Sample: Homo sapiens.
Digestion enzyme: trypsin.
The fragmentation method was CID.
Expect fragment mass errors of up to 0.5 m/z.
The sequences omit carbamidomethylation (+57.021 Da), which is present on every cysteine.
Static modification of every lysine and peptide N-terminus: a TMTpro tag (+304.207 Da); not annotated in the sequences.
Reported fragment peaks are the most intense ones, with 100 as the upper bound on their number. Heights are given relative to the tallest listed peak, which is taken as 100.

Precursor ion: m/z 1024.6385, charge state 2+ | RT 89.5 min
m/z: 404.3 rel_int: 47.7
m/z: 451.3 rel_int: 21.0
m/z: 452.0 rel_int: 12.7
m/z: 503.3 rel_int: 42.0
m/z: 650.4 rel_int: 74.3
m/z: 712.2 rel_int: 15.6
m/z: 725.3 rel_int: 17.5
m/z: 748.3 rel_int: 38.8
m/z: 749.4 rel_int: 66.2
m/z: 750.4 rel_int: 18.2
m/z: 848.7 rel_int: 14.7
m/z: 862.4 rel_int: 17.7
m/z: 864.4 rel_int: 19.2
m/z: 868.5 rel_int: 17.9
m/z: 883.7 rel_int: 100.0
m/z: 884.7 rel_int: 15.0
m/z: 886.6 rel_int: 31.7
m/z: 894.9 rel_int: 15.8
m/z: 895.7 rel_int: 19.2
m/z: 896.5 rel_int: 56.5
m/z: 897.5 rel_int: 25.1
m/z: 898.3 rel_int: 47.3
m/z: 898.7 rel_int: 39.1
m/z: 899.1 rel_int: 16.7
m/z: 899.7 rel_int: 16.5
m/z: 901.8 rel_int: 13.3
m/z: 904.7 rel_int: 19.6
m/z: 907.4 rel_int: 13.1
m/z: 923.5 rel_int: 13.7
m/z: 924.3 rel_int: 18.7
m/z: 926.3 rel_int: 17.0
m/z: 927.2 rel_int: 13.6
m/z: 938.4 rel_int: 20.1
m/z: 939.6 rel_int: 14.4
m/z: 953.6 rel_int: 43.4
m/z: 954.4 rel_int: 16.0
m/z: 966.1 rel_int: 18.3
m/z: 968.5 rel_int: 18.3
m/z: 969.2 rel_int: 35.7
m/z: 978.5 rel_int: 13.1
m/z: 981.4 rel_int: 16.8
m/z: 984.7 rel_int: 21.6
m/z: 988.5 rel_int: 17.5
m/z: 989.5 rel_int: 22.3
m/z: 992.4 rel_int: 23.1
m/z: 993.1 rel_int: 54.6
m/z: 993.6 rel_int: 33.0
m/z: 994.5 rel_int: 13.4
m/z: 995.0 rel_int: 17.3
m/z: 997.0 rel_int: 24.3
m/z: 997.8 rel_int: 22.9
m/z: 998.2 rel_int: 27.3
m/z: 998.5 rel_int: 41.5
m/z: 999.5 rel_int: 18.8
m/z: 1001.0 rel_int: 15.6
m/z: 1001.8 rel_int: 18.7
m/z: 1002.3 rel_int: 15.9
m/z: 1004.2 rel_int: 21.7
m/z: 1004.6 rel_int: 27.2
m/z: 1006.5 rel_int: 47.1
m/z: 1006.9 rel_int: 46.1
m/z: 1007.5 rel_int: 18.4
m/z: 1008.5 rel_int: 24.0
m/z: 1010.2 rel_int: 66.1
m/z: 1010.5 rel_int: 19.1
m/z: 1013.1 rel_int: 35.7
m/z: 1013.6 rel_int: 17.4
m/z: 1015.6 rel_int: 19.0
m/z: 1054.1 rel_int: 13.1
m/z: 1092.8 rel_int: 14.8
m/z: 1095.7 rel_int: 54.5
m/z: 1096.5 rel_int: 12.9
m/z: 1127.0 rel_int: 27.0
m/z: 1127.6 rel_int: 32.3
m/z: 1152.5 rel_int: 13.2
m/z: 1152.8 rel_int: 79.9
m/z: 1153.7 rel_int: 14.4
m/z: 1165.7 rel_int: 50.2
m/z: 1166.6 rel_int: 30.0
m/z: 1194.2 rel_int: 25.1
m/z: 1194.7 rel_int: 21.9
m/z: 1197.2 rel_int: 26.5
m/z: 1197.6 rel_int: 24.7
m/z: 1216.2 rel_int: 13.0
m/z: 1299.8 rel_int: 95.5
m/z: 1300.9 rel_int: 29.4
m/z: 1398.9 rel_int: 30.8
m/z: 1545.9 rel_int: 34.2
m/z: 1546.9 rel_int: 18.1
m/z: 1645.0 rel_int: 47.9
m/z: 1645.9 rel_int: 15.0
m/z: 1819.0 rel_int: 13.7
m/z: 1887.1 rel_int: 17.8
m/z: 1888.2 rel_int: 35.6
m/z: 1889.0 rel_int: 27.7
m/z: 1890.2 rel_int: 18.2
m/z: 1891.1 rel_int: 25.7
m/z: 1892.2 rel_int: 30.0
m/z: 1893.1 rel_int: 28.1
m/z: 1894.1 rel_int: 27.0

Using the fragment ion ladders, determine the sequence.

The precursor, m/z 1024.6385 with charge state 2+, has neutral mass 2047.262 Da.

y series read C-terminus first; origin at water plus a proton (19.018):
y1 451.3: +432.3 = K(+304.21)
y2 883.7: +432.4 = K(+304.21)
y3 998.5: +114.8 = D
y4 1095.7: +97.2 = P
y5 1152.8: +57.1 = G
y6 1299.8: +147.0 = F
y7 1398.9: +99.1 = V
y8 1545.9: +147.0 = F
y9 1645.0: +99.1 = V
Step from the final y ion to the whole peptide (MH+): 403.3 = V with the terminal +304.21

b series, read from the N-terminus, starting from a proton (1.007):
b1 404.3: +403.3 = V with the terminal +304.21
b2 503.3: +99.0 = V
b3 650.4: +147.1 = F
b4 749.4: +99.0 = V
b5 896.5: +147.1 = F
b6 953.6: +57.1 = G
b8 1165.7: +212.1 = a gap that may be D + P, or L/I + V (this step gives no order)
Final b -> MH+ less water: 864.6 = perhaps K(+304.21) + K(+304.21)

The match is VVFVFGPDKK (calculated mass 2047.265 Da).

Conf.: 99%
Fragment assignments: 404.3 -> b1; 451.3 -> y1; 503.3 -> b2; 650.4 -> b3; 749.4 -> b4; 750.4 -> b4 isotope; 868.5 -> a5; 883.7 -> y2; 884.7 -> y2 isotope; 896.5 -> b5; 897.5 -> b5 isotope; 953.6 -> b6; 998.5 -> y3; 999.5 -> y3 isotope; 1015.6 -> parent-H2O 2+; 1095.7 -> y4; 1096.5 -> y4 isotope; 1152.8 -> y5; 1153.7 -> y5 isotope; 1165.7 -> b8; 1166.6 -> b8 isotope; 1299.8 -> y6; 1300.9 -> y6 isotope; 1398.9 -> y7; 1545.9 -> y8; 1546.9 -> y8 isotope; 1645.0 -> y9; 1645.9 -> y9 isotope